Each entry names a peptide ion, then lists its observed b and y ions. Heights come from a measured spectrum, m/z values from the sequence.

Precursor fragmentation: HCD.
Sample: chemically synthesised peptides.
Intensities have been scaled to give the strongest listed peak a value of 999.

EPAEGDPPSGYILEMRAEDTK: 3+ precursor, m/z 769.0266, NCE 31
147.113 : 49 <y1>
227.103 : 20 <b2>
248.160 : 183 <y2>
298.140 : 20 <b3>
363.187 : 13 <y3>
599.231 : 17 <b6>
713.356 : 17 <y12^2+>
719.368 : 13 <y6>
756.872 : 13 <y13^2+>
805.398 : 144 <y14^2+>
850.409 : 20 <y7>
853.925 : 999 <y15^2+>
911.438 : 21 <y16^2+>
939.949 : 32 <y17^2+>
979.451 : 29 <y8>
1004.470 : 23 <y18^2+>
1039.989 : 14 <y19^2+>
1092.535 : 42 <y9>
1205.620 : 25 <y10>
1512.736 : 22 <y13>
1609.789 : 25 <y14>

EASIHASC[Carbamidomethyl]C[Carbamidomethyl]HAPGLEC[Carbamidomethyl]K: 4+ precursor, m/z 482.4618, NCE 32
147.113 : 229 <y1>
201.087 : 27 <b2>
307.143 : 540 <y2>
352.176 : 350 <y6^2+>
387.694 : 26 <y7^2+>
436.186 : 255 <y3>
509.548 : 479 <y13^3+>
536.239 : 35 <y9^2+>
547.243 : 78 <y14^3+>
549.270 : 110 <y4>
576.253 : 278 <y15^3+>
599.932 : 88 <y16^3+>
606.292 : 244 <y5>
659.771 : 115 <y11^2+>
695.289 : 253 <y12^2+>
703.344 : 999 <y6>
746.327 : 39 <b14^2+>
763.818 : 189 <y13^2+>
774.381 : 145 <y7>
820.361 : 31 <y14^2+>

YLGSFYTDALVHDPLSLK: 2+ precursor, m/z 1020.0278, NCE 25
260.197 : 121 <y2>
277.155 : 201 <b2>
347.229 : 231 <y3>
557.366 : 999 <y5>
672.393 : 253 <y6>
809.452 : 470 <y7>
809.927 : 154 <y14^2+>
881.954 : 516 <y16^2+>
908.520 : 375 <y8>
938.496 : 256 <y17^2+>
947.415 : 173 <b8>
1018.452 : 156 <b9>
1021.604 : 216 <y9>
1092.641 : 285 <y10>
1207.668 : 264 <y11>
1230.604 : 133 <b11>
1308.716 : 312 <y12>
1367.663 : 174 <b12>
1471.779 : 231 <y13>
1482.690 : 534 <b13>
1618.848 : 209 <y14>

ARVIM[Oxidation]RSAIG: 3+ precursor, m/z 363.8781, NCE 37
164.111 : 27 <b3^2+>
189.123 : 83 <y2>
228.146 : 396 <b2>
327.214 : 384 <b3>
372.221 : 999 <b6^2+>
415.737 : 821 <b7^2+>
440.298 : 268 <b4>
451.255 : 253 <b8^2+>
503.294 : 35 <y5>
587.333 : 99 <b5>

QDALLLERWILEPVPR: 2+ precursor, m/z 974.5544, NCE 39
175.119 : 226 <y1>
244.093 : 235 <b2>
272.172 : 387 <y2>
315.130 : 411 <b3>
371.240 : 27 <y3>
428.214 : 195 <b4>
468.293 : 999 <y4>
541.298 : 60 <b5>
563.306 : 32 <b9^2+>
583.346 : 162 <y9^2+>
597.336 : 70 <y5>
654.382 : 30 <b6>
704.409 : 24 <y11^2+>
710.420 : 120 <y6>
760.951 : 25 <y12^2+>
817.493 : 26 <y13^2+>
823.504 : 69 <y7>
853.012 : 497 <y14^2+>
939.526 : 54 <b8>
1009.583 : 202 <y8>
1125.605 : 33 <b9>
1238.689 : 129 <b10>
1351.773 : 39 <b11>
1480.816 : 201 <b12>

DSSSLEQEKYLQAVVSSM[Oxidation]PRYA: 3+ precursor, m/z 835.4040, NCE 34
203.066 : 300 <b2>
253.118 : 73 <y2>
377.130 : 82 <b4>
490.214 : 138 <b5>
506.272 : 953 <y4>
584.262 : 85 <b10^2+>
619.257 : 85 <b6>
640.804 : 86 <b11^2+>
653.308 : 211 <y5>
704.833 : 140 <b12^2+>
740.340 : 612 <y6>
740.352 : 612 <b13^2+>
747.316 : 58 <b7>
827.372 : 999 <y7>
876.358 : 156 <b8>
926.440 : 919 <y8>
926.452 : 919 <b17^2+>
943.477 : 66 <y16^2+>
1004.453 : 128 <b9>
1025.508 : 269 <y9>
1096.546 : 238 <y10>
1167.516 : 206 <b10>
1224.604 : 91 <y11>
1280.600 : 141 <b11>